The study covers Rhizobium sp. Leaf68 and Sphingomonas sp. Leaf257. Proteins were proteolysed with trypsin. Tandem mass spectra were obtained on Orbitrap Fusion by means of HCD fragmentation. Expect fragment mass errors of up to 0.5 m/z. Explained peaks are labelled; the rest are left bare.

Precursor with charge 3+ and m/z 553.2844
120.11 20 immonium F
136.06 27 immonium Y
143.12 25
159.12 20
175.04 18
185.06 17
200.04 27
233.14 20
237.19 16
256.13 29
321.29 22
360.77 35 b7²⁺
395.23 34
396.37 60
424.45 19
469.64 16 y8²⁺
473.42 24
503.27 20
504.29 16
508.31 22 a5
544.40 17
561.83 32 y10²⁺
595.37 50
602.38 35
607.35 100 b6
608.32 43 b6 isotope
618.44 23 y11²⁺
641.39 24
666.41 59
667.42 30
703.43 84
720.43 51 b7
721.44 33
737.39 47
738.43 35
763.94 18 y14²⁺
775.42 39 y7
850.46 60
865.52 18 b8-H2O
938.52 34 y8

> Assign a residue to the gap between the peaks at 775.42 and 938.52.
That is a gap of 163.10, so it matches tyrosine (Y) (residue mass 163.06).

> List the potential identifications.
MGSFIALYGVDNSRK 99%

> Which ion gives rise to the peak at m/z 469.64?
The peak at m/z 469.64 is the ion y8²⁺, which here means the last 8 residues (YGVDNSRK), charge 2+.

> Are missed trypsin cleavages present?
The sequence shows 1: after R14.

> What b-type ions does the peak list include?
b6 and b7.